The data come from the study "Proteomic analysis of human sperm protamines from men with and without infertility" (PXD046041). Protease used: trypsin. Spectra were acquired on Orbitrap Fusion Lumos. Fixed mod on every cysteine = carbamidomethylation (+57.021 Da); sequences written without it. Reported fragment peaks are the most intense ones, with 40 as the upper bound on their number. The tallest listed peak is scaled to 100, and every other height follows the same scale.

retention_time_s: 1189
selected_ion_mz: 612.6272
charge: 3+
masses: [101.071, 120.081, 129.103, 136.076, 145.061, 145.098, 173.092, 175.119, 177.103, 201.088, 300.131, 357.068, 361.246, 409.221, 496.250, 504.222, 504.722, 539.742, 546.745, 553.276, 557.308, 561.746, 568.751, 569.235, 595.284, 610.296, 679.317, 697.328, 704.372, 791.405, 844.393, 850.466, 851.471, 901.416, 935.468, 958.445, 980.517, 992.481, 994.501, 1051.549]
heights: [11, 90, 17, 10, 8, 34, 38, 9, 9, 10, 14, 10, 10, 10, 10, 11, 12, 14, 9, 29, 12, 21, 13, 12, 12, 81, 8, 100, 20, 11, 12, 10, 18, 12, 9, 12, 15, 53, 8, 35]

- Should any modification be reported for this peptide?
  No modification to report.

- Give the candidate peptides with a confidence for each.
  KGSLGGGFSSGGFSGGSFSR
Reliability: secure

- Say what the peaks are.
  [(120.081, "Imm-F"), (145.061, "int GS"), (175.119, "y1"), (409.221, "y3"), (496.250, "y4"), (553.276, "y5"), (557.308, "b7"), (610.296, "y6"), (679.317, "y7-H2O"), (697.328, "y7"), (704.372, "b8"), (791.405, "b9"), (844.393, "y8"), (901.416, "y9"), (935.468, "b11"), (958.445, "y10"), (992.481, "b12")]

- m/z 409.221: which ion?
  m/z: 409.221 | Ion: y3 | Description: the last 3 residues (FSR), charge 1+

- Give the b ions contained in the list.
  b7, b8, b9, b11 and b12.

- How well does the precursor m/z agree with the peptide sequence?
  A theoretical m/z of 612.6272 puts the error at 0.0 ppm.

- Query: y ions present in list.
  y1, y3, y4, y5, y6, y7, y8, y9 and y10.